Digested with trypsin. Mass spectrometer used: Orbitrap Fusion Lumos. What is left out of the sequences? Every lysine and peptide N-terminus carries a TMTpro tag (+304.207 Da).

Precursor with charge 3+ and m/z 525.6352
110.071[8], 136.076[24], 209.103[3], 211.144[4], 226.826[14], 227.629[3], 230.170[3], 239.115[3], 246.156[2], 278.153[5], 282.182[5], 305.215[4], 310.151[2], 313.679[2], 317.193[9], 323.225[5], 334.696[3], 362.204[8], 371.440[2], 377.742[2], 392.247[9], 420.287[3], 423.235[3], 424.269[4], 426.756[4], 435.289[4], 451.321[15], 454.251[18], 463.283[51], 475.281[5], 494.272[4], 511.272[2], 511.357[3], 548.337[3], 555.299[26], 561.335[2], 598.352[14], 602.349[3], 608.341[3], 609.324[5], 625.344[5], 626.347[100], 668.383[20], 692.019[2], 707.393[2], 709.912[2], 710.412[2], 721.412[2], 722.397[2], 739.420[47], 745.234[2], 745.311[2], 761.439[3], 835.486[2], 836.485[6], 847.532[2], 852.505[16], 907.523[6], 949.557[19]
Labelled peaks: imm. H at 110.07, imm. Y at 136.08, internal HA at 209.10, internal PL at 211.14, y4 2+ at 227.63, internal TH at 239.12, y2 at 246.16, y5 2+ at 278.15, internal PLA at 282.18, whole tag at 305.22, internal THA at 310.15, y3 at 317.19, y6 2+ at 334.70, b1 at 392.25, internal ALTH at 423.24, y8 2+ at 426.76, a2 at 435.29, y4 at 454.25, b2 at 463.28, y9 2+ at 475.28, y5 at 555.30, a3 at 598.35, b3-H2O at 608.34, b3 at 626.35, y6 at 668.38, y7-H2O at 721.41, y7-NH3 at 722.40, y7 at 739.42, b5 at 836.49, y8 at 852.51, b6 at 907.52, y9 at 949.56
Top candidate: SAYPLALTHAAR [0.99]
PTMs: only the fixed ones | Molecular formula: C65[13C]7H116N18[15N]2O19 | Precursor error: -4.0 ppm | Share of listed intensity explained: 81% | Bond coverage: 10 of 11 | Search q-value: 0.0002 | Measured neutral mass: 1573.884 Da | Residues the ladder does not order: A11-R12